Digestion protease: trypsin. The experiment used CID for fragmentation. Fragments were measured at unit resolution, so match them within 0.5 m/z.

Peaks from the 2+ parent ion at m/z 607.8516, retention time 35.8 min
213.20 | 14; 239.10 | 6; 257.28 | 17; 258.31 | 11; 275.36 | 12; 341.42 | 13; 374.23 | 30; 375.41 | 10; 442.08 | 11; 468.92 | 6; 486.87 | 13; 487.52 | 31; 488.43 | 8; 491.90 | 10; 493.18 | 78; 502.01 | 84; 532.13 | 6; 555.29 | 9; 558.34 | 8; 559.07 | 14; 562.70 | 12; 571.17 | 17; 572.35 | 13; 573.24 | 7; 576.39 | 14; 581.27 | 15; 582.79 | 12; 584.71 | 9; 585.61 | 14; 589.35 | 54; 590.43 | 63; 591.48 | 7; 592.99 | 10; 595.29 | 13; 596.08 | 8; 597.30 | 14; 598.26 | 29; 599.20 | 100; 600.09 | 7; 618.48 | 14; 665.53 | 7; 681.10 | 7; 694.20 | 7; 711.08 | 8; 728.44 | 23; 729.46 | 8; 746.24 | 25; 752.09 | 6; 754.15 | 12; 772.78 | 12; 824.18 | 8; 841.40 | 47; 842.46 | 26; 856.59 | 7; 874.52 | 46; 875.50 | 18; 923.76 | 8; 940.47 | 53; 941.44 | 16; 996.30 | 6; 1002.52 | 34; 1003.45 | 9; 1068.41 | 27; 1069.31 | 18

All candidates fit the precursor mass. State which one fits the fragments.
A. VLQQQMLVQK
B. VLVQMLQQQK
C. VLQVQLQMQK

(A)

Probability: 99%
Fragment ions: y(2) = 275.36, y(3) = 374.23, y(4) = 487.52, y(5) = 618.48, y(6) = 746.24, y(7) = 874.52, y(8) = 1002.52, y(8)++ = 502.01, y(9)++ = 558.34, b(2) = 213.20, b(3) = 341.42, b(5) = 597.30, b(6) = 728.44, b(7) = 841.40, b(8) = 940.47, b(9) = 1068.41, y(2)-H2O = 257.28, y(7)-H2O = 856.59, parent-H2O++ = 599.20, y(3) 13C = 375.41, y(4) 13C = 488.43, b(7) 13C = 842.46, y(7) 13C = 875.50, b(8) 13C = 941.44, y(8) 13C = 1003.45, b(9) 13C = 1069.31